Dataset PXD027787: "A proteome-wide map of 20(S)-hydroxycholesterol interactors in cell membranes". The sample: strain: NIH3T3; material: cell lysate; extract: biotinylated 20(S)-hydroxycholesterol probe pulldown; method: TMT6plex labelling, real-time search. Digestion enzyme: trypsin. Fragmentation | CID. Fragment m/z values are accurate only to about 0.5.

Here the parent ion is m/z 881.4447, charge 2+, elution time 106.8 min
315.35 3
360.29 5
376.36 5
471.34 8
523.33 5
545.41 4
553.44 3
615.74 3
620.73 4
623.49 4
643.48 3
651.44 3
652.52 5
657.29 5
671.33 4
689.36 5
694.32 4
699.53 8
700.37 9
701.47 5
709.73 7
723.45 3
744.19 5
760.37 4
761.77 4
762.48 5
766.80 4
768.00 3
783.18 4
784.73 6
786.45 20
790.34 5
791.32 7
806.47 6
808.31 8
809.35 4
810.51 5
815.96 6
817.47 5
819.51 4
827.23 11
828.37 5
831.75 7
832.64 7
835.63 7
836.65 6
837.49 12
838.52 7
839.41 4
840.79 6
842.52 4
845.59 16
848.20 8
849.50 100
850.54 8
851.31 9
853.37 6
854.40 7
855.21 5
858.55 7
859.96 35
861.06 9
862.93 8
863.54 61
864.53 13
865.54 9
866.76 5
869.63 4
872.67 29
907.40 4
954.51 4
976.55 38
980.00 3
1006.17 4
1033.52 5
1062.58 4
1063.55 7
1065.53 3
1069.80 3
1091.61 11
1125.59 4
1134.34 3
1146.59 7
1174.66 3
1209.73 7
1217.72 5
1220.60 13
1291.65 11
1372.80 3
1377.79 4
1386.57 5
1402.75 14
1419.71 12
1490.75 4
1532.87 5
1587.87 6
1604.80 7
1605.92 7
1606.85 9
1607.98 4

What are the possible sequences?
[+229.1629]-LQAEDC[+57.0215]SIAC[+57.0215]LPR [near certain, 99%]

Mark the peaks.
a1 = 315.35, b2 = 471.34, y4 = 545.41, a4 = 643.48, b5 = 786.45, precursor-H2O++ = 872.67, y8 = 976.55, b7 = 1033.52, y9 = 1091.61, b8 = 1146.59, b9 = 1217.72, y10 = 1220.60, y11 = 1291.65, b10 = 1377.79, y12-NH3 = 1402.75, y12 = 1419.71, b11 = 1490.75, b12 = 1587.87

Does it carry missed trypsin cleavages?
No missed cleavages.

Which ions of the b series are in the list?
b2, b5, b7, b8, b9, b10, b11 and b12.

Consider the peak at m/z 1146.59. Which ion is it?
mz=1146.59; ion=b8; description=the first 8 residues (LQAEDCSI), charge 1+